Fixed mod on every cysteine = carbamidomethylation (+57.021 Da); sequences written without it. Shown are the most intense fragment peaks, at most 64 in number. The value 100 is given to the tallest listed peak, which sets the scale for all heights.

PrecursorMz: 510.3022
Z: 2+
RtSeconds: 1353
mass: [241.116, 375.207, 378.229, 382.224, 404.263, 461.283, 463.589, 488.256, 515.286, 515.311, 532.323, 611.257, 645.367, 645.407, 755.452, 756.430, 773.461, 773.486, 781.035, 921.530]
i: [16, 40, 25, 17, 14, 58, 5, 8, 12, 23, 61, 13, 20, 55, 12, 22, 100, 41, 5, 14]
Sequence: VFQLAGTRK (almost certain)
Theoretical neutral mass: 1018.5924 Da; Error: -2.5 ppm; Backbone bonds with an ion: 5 of 8; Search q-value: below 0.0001; Source protein: Outer membrane protein, cobalt-zinc-cadmium efflux system (SAMN05444388_11472, A0A1M5UNJ6); Taxon: Flavobacterium johnsoniae
Peak identities: y3 404.263 | y4 461.283 | y5 532.323 | y6 645.407 | y7 773.461 | b3 375.207 | y5-NH3 515.286 | y7-H2O 755.452 | y7-NH3 756.430 | y7-H2O 2+ 378.229

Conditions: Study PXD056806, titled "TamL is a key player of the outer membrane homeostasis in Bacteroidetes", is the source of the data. Taxonomy: Flavobacterium johnsoniae. Proteins were proteolysed with trypsin. Data were collected on timsTOF Pro.